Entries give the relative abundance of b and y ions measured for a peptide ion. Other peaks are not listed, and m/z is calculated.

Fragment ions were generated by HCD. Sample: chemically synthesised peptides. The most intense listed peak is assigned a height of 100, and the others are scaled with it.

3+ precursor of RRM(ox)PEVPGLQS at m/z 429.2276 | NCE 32
(106.0499, 18) y1
(234.1084, 2) y2
(313.2095, 1) b2
(343.6738, 8) b5^2+
(393.2080, 11) b6^2+
(441.7343, 2) b7^2+
(460.2449, 1) b3
(470.2451, 100) b8^2+
(526.7871, 31) b9^2+
(590.8164, 7) b10^2+
(785.4087, 1) b6
(939.4829, 2) b8

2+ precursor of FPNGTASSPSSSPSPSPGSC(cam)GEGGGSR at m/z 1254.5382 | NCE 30
(319.1725, 5) y3
(359.1714, 5) b3
(376.1939, 6) y4
(416.1928, 6) b4
(433.2154, 31) y5
(517.2405, 7) b5
(588.2776, 20) b6
(619.2794, 18) y7
(675.3097, 15) b7
(762.3417, 17) b8
(779.3101, 9) y8
(873.8710, 9) y19^2+
(917.3870, 6) y20^2+
(946.4265, 7) b10
(1020.4163, 100) y11
(1075.4562, 6) y24^2+
(1107.4484, 7) y12
(1120.4906, 8) b12
(1181.0040, 22) y26^2+
(1204.5011, 72) y13
(1291.5332, 6) y14
(1388.5859, 69) y15
(1475.6179, 23) y16
(1488.6602, 7) b16
(1562.6500, 9) y17
(1746.7347, 33) y19

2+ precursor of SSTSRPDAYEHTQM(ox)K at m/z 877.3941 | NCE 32
(294.1482, 30) y2
(519.2521, 15) b5
(523.2545, 17) y4
(616.2706, 22) b11^2+
(660.3134, 20) y5
(666.7944, 35) b12^2+
(730.8237, 66) b13^2+
(731.3318, 100) b7
(804.3414, 29) b14^2+
(965.4323, 12) b9
(1023.4564, 18) y8
(1094.4749, 53) b10
(1231.5338, 45) b11
(1235.5361, 10) y10
(1332.5815, 11) b12
(1460.6400, 11) b13

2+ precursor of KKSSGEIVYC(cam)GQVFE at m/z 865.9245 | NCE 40
(148.0604, 45) y1
(257.1972, 42) b2
(295.1288, 100) y2
(344.2292, 7) b3
(365.7083, 5) b7^2+
(415.2425, 7) b8^2+
(431.2613, 6) b4
(488.2827, 9) b5
(617.3253, 48) b6
(730.4094, 49) b7
(829.4778, 63) b8
(992.5411, 34) b9
(1152.5718, 5) b10
(1209.5933, 8) b11
(1337.6519, 8) b12

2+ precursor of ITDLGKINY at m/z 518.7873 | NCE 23
(182.0812, 13) y1
(215.1390, 52) b2
(296.1241, 5) y2
(330.1660, 21) b3
(409.2082, 1) y3
(411.7214, 1) y7^2+
(428.2504, 5) b8^2+
(443.2500, 9) b4
(462.2453, 8) y8^2+
(500.2715, 1) b5
(537.3031, 3) y4
(594.3246, 39) y5
(628.3665, 3) b6
(707.4086, 19) y6
(741.4505, 7) b7
(822.4356, 100) y7
(855.4935, 14) b8
(923.4833, 45) y8

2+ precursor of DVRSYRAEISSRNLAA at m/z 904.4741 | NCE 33
(371.2037, 8) b3
(710.8682, 8) b12^2+
(718.3842, 3) y7
(719.3759, 9) y13^2+
(767.8896, 4) b13^2+
(797.4265, 4) y14^2+
(831.4683, 8) y8
(846.9606, 100) y15^2+
(848.4373, 4) b7
(859.9503, 15) b15^2+
(977.4799, 5) b8
(1031.5480, 8) y10
(1420.7291, 3) b12

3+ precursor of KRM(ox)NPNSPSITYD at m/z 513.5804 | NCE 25
(134.0448, 27) y1
(297.1081, 39) y2
(398.1558, 4) y3
(422.7083, 1) b7^2+
(471.2347, 1) b8^2+
(514.7507, 16) b9^2+
(571.2928, 33) b10^2+
(621.8166, 100) b11^2+
(703.3483, 25) b12^2+

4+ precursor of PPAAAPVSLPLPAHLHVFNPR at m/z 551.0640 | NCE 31
(175.1190, 2) y1
(195.1128, 1) b2
(266.1499, 5) b3
(272.1717, 3) y2
(337.1870, 16) b4
(386.2146, 2) y3
(396.5526, 5) y10^3+
(408.2242, 29) b5
(434.2473, 1) y11^3+
(466.5982, 12) y12^3+
(504.2929, 2) y13^3+
(505.2769, 1) b6
(510.2803, 8) y8^2+
(533.2831, 5) y4
(545.7989, 3) y9^2+
(594.3253, 100) y10^2+
(604.3453, 10) b7
(632.3515, 6) y5
(650.8673, 10) y11^2+
(676.3790, 1) b20^3+
(691.3774, 31) b8
(699.3937, 75) y12^2+
(755.9357, 3) y13^2+
(769.4104, 12) y6
(799.4517, 6) y14^2+
(804.4614, 9) b9
(882.4944, 6) y7
(1019.5533, 2) y8
(1090.5905, 1) y9
(1187.6432, 4) y10

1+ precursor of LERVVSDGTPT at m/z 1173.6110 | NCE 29
(217.1183, 3) y2
(399.2350, 5) b3
(498.3035, 2) b4
(684.4039, 2) b6
(799.4308, 100) b7
(856.4523, 4) b8
(931.4843, 11) y9
(957.5000, 7) b9
(1054.5527, 2) b10

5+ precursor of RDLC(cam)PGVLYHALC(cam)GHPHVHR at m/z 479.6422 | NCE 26
(175.1190, 8) y1
(272.1353, 18) b2
(273.1287, 6) b4^2+
(274.6562, 1) y4^2+
(312.1779, 2) y2
(321.6550, 2) b5^2+
(323.1826, 18) y5^2+
(350.1658, 1) b6^2+
(385.2194, 52) b3
(411.2463, 3) y3
(420.2228, 1) y7^2+
(440.8879, 16) y11^3+
(495.2423, 14) y12^3+
(500.2381, 4) y8^2+
(532.9370, 26) y13^3+
(545.2501, 38) b4
(548.3052, 3) y4
(556.7802, 10) y9^2+
(565.9598, 14) y14^3+
(584.9670, 32) y15^3+
(592.2987, 22) y10^2+
(617.3179, 100) y16^3+
(645.3580, 22) y5
(660.8282, 31) y11^2+
(699.3243, 13) b6
(742.3599, 20) y12^2+
(798.9019, 13) y13^2+
(876.9468, 5) y15^2+

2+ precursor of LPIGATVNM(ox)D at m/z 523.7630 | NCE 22
(134.0448, 31) y1
(211.1441, 16) b2
(281.0802, 53) y2
(324.2282, 17) b3
(395.1231, 46) y3
(452.2867, 35) b5
(553.3344, 11) b6
(595.2392, 27) y5
(652.4028, 39) b7
(723.2978, 12) y7
(766.4457, 100) b8
(913.4811, 16) b9

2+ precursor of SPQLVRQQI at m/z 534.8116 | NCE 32
(132.1019, 5) y1
(185.0921, 34) b2
(260.1605, 3) y2
(313.1506, 21) b3
(341.2057, 2) b6^2+
(388.2191, 2) y3
(405.2350, 6) b7^2+
(426.2347, 24) b4
(442.7693, 2) y7^2+
(469.2643, 9) b8^2+
(491.2956, 56) y8^2+
(525.3031, 5) b5
(544.3202, 43) y4
(643.3886, 85) y5
(681.4042, 10) b6
(756.4727, 100) y6
(809.4628, 9) b7
(884.5312, 81) y7
(937.5214, 6) b8
(981.5840, 3) y8

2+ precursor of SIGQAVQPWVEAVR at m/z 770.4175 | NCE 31
(175.1190, 47) y1
(201.1234, 36) b2
(258.1448, 15) b3
(345.2245, 8) y3
(386.2034, 9) b4
(457.2405, 12) b5
(474.2671, 14) y4
(573.3355, 11) y5
(856.4676, 100) y7
(967.4996, 10) b9
(984.5261, 46) y8
(1083.5946, 27) y9
(1154.6317, 21) y10
(1339.7117, 11) y12